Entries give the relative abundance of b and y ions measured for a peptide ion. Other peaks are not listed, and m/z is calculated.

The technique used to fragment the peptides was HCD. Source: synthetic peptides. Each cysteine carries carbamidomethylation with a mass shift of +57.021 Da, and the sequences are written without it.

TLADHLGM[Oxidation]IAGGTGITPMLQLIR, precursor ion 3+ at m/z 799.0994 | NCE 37
175.119 (Intensität 280) = y1
215.139 (Intensität 220) = b2
288.203 (Intensität 90) = y2
326.177 (Intensität 40) = b6^2
401.287 (Intensität 50) = y3
428.205 (Intensität 50) = b8^2
435.765 (Intensität 150) = y7^2
484.747 (Intensität 30) = b9^2
529.346 (Intensität 110) = y4
538.262 (Intensität 110) = b5
642.430 (Intensität 210) = y5
651.346 (Intensität 100) = b6
708.367 (Intensität 80) = b7
773.470 (Intensität 130) = y6
855.403 (Intensität 250) = b8
870.523 (Intensität 999) = y7
968.487 (Intensität 120) = b9
971.571 (Intensität 470) = y8
1039.524 (Intensität 100) = b10
1084.655 (Intensität 90) = y9
1141.676 (Intensität 110) = y10
1153.567 (Intensität 30) = b12
1311.636 (Intensität 40) = b14
1356.767 (Intensität 40) = y13

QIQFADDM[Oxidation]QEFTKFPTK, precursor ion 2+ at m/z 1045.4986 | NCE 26
242.150 (Intensität 192) = b2
345.213 (Intensität 999) = y3
370.208 (Intensität 269) = b3
492.282 (Intensität 384) = y4
588.314 (Intensität 77) = b5
620.377 (Intensität 77) = y5
703.341 (Intensität 77) = b6
721.424 (Intensität 77) = y6
787.364 (Intensität 77) = y13^2
860.898 (Intensität 154) = y14^2
868.493 (Intensität 77) = y7
924.927 (Intensität 423) = y15^2
981.469 (Intensität 77) = y16^2
997.535 (Intensität 77) = y8
1125.594 (Intensität 77) = y9
1272.629 (Intensität 77) = y10
1502.683 (Intensität 192) = y12
1573.720 (Intensität 77) = y13

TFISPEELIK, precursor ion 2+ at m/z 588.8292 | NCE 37
147.113 (Intensität 140) = y1
249.123 (Intensität 999) = b2
260.197 (Intensität 120) = y2
362.207 (Intensität 70) = b3
364.713 (Intensität 150) = y6^2
373.281 (Intensität 150) = y3
502.324 (Intensität 180) = y4
631.366 (Intensität 60) = y5
728.419 (Intensität 589) = y6
815.451 (Intensität 719) = y7
928.535 (Intensität 440) = y8
1075.603 (Intensität 30) = y9

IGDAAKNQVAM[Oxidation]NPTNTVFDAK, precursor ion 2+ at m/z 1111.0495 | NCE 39
147.113 (Intensität 390) = y1
171.113 (Intensität 160) = b2
218.150 (Intensität 999) = y2
286.140 (Intensität 839) = b3
333.177 (Intensität 500) = y3
357.177 (Intensität 350) = b4
428.214 (Intensität 310) = b5
480.245 (Intensität 859) = y4
556.309 (Intensität 210) = b6
579.314 (Intensität 340) = y5
615.301 (Intensität 30) = b12^2
670.352 (Intensität 290) = b7
680.361 (Intensität 230) = y6
776.377 (Intensität 60) = y14^2
794.404 (Intensität 230) = y7
798.410 (Intensität 220) = b8
895.452 (Intensität 60) = y8
897.479 (Intensität 160) = b9
968.516 (Intensität 70) = b10
992.505 (Intensität 500) = y9
1106.548 (Intensität 150) = y10
1115.551 (Intensität 40) = b11
1229.594 (Intensität 80) = b12
1324.620 (Intensität 40) = y12